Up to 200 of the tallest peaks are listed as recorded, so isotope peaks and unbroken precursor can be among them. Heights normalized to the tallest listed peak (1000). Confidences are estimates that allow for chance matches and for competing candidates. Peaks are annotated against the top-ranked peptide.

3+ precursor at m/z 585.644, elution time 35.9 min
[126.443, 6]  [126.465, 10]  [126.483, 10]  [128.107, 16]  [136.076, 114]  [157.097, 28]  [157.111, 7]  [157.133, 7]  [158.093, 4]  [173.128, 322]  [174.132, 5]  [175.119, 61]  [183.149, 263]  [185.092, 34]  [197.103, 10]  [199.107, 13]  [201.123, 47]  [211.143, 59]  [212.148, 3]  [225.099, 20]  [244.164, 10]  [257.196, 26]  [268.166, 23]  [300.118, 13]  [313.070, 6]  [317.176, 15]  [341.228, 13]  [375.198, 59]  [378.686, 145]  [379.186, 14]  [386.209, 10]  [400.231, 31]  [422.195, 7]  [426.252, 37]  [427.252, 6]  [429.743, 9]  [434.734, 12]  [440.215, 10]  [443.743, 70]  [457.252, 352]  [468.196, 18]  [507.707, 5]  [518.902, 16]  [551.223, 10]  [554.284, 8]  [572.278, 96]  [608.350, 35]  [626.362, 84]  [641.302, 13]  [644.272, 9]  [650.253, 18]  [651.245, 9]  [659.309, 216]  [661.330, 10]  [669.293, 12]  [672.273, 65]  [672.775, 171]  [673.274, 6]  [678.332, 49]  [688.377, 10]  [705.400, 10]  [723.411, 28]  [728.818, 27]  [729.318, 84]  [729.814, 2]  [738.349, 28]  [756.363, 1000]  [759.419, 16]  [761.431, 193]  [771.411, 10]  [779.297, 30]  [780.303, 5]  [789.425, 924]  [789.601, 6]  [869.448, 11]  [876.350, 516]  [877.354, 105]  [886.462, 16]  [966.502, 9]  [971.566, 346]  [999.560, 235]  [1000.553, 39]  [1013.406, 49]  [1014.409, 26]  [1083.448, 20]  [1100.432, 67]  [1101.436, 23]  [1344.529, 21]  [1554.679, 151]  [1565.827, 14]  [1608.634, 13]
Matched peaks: 136.076 = Imm-Y; 157.097 = PS-CO internal; 157.133 = a2; 158.093 = y1-NH3; 175.119 = y1; 183.149 = PI-CO internal; 185.092 = PS internal; 199.107 = PT internal; 211.143 = PI internal; 212.148 = PI internal+i; 300.118 = PSD internal; 341.228 = b3; 378.686 = y8²⁺; 379.186 = y8²⁺+i; 386.209 = b7-H2O²⁺; 400.231 = y4; 434.734 = b8-H2O²⁺; 443.743 = b8²⁺; 457.252 = y5; 572.278 = y6; 608.350 = b6-H2O; 626.362 = b6; 641.302 = y7-H2O; 659.309 = y7; 738.349 = y8-H2O; 756.363 = y8; 761.431 = a7; 771.411 = b7-H2O; 789.425 = b7; 869.448 = y9; 966.502 = y10; 971.566 = a9; 999.560 = b9
Top hit: ALRPTSYPIPSDGPAGR 99%
Bonds covered: 10 of 16
Measured neutral mass: 1753.910 Da
Stretches of unproven order: A1-R3, P4-S6, P14-G16

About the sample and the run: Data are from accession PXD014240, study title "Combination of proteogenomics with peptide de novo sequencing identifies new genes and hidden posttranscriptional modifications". The analysed material came from Sordaria macrospora. Recorded for this sample: strain: R19027 (wild type); genotype: wild type; genome: PRJNA391581; material: mycelium; time: 7 days; medium: BMM liquid medium; method: trypsin digestion, pH 8. The peptides come from proteins digested with trypsin.